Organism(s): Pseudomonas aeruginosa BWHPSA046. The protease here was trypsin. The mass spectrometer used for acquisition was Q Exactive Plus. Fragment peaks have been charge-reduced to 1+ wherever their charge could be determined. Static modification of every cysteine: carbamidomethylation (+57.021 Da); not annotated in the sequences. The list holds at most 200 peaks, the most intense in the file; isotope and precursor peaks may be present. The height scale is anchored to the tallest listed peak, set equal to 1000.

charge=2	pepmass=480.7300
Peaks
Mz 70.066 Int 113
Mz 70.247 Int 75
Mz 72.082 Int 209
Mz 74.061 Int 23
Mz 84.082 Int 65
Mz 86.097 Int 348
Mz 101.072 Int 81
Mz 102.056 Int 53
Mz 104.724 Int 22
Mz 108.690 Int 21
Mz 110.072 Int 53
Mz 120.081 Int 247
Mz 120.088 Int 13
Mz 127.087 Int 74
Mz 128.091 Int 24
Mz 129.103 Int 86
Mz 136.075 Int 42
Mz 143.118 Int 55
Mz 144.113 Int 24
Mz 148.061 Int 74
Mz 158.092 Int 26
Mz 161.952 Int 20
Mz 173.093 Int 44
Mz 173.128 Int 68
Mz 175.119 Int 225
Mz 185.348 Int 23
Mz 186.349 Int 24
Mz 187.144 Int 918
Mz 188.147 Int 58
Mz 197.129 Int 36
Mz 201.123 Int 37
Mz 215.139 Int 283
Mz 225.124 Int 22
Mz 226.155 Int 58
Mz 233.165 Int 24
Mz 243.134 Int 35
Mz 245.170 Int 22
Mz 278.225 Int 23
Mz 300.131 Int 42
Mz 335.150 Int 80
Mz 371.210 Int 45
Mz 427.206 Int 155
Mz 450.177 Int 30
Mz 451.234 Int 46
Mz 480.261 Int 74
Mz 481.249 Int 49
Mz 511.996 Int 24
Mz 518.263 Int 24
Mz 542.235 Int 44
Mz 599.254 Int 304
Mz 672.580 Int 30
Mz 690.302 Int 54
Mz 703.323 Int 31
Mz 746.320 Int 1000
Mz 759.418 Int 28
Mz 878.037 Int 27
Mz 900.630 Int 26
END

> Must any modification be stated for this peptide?
Modifications to report: none.

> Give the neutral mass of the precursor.
Using (m/z − 1.00728) × 2, the mass is 959.445 Da.

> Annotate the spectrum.
- 175.119: y1 +R
- 427.206: y3 +HD
- 542.235: y4 +D
- 599.254: y5 +G
- 300.131: y5^2
- 746.320: y6 +F
- 215.139: b2 +TL
- 158.092: y1-NH3
- 197.129: b2-H2O
- 74.061: a1
- 187.144: a2
- 86.097: immonium L/I
- 110.072: immonium H
- 120.081: immonium F
- 188.147: a2 iso1

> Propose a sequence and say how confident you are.
1) TLFGDHDR (prob. 0.99)

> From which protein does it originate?
Acetyl-coenzyme A synthetase 1 (acsA1, Q9I558), residues 476 to 483.

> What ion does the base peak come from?
m/z 746.320 represents y6, namely the last 6 residues (FGDHDR), charge 1+.

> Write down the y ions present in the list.
y1, y3, y4, y5 and y6.

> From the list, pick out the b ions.
b2.